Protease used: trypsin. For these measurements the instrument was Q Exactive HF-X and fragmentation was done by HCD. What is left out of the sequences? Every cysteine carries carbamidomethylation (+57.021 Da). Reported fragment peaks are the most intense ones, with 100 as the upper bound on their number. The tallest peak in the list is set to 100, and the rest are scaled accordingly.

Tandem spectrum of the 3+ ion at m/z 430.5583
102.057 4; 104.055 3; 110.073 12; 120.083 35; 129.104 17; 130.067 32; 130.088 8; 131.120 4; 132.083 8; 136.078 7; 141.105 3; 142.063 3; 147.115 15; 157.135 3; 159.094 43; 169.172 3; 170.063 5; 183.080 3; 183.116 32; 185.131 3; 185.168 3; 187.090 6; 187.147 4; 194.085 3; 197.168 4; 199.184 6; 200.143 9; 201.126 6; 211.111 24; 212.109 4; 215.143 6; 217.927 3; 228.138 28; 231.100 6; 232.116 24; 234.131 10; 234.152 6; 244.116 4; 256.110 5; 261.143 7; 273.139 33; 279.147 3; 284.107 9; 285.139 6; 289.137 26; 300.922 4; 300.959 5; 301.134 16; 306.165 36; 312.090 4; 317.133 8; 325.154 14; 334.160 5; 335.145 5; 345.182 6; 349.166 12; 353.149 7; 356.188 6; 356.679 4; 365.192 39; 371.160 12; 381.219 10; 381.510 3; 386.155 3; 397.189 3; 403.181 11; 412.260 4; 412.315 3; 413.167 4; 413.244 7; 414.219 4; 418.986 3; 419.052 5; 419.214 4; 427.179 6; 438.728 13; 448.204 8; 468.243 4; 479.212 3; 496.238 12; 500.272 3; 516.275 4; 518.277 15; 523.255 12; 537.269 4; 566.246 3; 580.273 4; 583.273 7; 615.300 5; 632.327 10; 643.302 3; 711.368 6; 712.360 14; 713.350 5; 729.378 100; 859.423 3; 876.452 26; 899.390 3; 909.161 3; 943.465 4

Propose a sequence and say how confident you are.
LNWFPNHFSK (prob. 0.99)

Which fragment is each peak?
110.073 = Imm-H, 120.083 = Imm-F, 129.104 = y1-H2O, 130.088 = y1-NH3, 147.115 = y1, 159.094 = Imm-W, 200.143 = a2, 211.111 = b2-NH3, 228.138 = b2, 234.152 = y2, 273.139 = internal-NW-CO, 285.139 = internal-HF, 301.134 = internal-NW, 306.165 = internal-WF-CO, 334.160 = internal-WF, 349.166 = internal-PNH, 356.188 = y6-H2O++, 356.679 = y6-NH3++, 365.192 = y6++, 381.219 = y3, 397.189 = b3-NH3, 414.219 = b3, 438.728 = y7++, 448.204 = internal-NWF, 496.238 = internal-FPNH, 500.272 = y4-H2O, 518.277 = y4, 523.255 = y8-NH3++, 580.273 = y9-NH3++, 583.273 = internal-PNHFS, 615.300 = y5-NH3, 632.327 = y5, 711.368 = y6-H2O, 712.360 = y6-NH3, 729.378 = y6, 859.423 = y7-NH3, 876.452 = y7

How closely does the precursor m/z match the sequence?
Since the calculated m/z is 430.5524, the error works out to +13.8 ppm.